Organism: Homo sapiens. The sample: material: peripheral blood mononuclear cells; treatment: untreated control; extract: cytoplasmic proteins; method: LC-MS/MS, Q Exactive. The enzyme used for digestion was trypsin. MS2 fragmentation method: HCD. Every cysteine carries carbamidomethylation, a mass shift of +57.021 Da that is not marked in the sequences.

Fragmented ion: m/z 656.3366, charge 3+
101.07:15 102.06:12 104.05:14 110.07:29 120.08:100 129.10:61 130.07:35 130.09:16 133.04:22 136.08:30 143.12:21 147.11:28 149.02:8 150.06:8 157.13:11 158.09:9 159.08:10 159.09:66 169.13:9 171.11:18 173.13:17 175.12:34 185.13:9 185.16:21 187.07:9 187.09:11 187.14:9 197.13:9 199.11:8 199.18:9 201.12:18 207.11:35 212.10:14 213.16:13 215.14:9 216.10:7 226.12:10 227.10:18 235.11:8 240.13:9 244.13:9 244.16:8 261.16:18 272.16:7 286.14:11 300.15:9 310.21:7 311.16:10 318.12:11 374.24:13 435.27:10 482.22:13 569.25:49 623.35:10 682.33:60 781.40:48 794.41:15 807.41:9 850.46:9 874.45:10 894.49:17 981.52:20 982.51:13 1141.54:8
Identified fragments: 101.07 = a1, 120.08 = b2-H2O++, 133.04 = imm C(cam), 158.09 = y1-NH3, 159.09 = imm W, 175.12 = y1, 240.13 = b2-NH3, 318.12 = y2-NH3, 482.22 = y3, 569.25 = y4, 623.35 = b6-NH3, 682.33 = y5, 781.40 = y6, 894.49 = y7, 981.52 = y8
Possible sequences:
1. QKQLAAWCSLVLSFCR (prob. 99%)
Modified residues: only the fixed ones | Calculated monoisotopic mass: 1965.9917 Da | Error: -1.9 ppm | Bond coverage: 7 of 15 | From protein: Vacuolar protein-sorting-associated protein 25 (VPS25, Q9BRG1) | Taxon: Homo sapiens